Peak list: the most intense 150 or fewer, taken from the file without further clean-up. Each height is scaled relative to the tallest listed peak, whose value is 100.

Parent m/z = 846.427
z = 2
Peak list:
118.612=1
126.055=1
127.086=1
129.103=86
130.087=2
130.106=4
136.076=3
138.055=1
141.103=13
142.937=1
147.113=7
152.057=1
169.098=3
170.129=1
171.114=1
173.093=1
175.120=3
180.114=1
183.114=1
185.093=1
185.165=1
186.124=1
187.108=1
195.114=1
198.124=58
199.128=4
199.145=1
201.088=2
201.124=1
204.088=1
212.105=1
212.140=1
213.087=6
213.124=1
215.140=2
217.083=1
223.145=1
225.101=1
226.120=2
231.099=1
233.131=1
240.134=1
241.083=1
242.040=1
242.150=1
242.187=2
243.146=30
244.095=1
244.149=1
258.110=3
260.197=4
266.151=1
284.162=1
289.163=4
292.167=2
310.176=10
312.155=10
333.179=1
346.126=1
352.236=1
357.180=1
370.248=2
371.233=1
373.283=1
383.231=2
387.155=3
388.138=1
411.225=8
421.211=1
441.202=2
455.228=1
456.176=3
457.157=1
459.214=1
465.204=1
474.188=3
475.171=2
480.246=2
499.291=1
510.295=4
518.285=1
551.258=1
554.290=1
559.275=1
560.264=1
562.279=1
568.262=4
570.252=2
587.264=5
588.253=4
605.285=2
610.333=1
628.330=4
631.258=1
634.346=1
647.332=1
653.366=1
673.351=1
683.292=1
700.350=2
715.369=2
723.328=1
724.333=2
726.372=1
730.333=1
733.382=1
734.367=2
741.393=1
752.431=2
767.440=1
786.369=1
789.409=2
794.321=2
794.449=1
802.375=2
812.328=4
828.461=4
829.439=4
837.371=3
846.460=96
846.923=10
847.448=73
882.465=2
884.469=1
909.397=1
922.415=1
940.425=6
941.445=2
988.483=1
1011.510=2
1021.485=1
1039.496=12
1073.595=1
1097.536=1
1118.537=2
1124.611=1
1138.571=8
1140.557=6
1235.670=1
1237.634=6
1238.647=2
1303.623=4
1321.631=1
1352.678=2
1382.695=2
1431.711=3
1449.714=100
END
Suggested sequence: [Carbamidomethyl]-GKPDVVVKEDEEYK, probability 0.85
Chemical formula: C74H118N18O27; Backbone bonds with an ion: 11 of 13; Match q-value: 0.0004; Protein match: Acetyl-CoA acetyltransferase, mitochondrial (Acat1, Q8QZT1); Measured neutral mass: 1690.839 Da; Residues the ladder does not order: P3-D4
Identified fragments:
y1-H2O: 129.103
y1-NH3: 130.087
y1-H2O 13C: 130.106
imm Y: 136.076
y1: 147.113
int PD-CO: 185.093
int VV: 199.145
int PD: 213.087
b2-NH3: 226.120
b2: 243.146
b2 13C: 244.149
y2-H2O: 292.167
y2: 310.176
int PDV: 312.155
int PDVV: 411.225
y3-H2O: 421.211
b4: 455.228
int PDVVV: 510.295
b5: 554.290
y4: 568.262
b6: 653.366
y5: 683.292
b7: 752.431
y13++: 789.409
y6-H2O: 794.321
y6: 812.328
y7-H2O: 922.415
y7: 940.425
y8-H2O: 1021.485
y8: 1039.496
y9: 1138.571
y10: 1237.634
y10 13C: 1238.647
b12: 1382.695
y12-H2O: 1431.711
y12: 1449.714

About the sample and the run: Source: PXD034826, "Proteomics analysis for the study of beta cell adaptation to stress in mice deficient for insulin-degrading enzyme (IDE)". Species: Mus musculus. Recorded for this sample: strain: NOD; material: pancreatic islets. enzyme=trypsin. Note that the instrument was timsTOF. Peaks come from MaxQuant's processed lists, in which most multiply charged fragments are given as 1+.